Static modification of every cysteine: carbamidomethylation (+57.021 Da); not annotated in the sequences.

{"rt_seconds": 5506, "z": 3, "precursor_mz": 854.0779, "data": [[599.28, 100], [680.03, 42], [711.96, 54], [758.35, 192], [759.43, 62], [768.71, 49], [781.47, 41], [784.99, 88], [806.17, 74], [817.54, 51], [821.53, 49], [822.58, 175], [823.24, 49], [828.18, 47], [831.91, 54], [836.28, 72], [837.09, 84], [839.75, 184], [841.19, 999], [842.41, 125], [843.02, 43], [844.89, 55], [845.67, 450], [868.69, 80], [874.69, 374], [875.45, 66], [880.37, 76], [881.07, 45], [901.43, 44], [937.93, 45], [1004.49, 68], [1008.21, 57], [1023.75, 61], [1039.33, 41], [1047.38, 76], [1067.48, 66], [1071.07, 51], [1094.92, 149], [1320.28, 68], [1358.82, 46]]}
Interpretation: (+43.01)-TLGISPFHEFADVVFTANDSGHR, 0.35
Observed mass: 2559.212 Da
What each peak is: 1004.49 y9, 901.43 y16++, 1023.75 y18++, 1358.82 b12, 680.03 b12++

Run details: Digest: trypsin. For these measurements the instrument was Orbitrap Fusion and fragmentation was done by CID. Expect fragment mass errors of up to 0.5 m/z.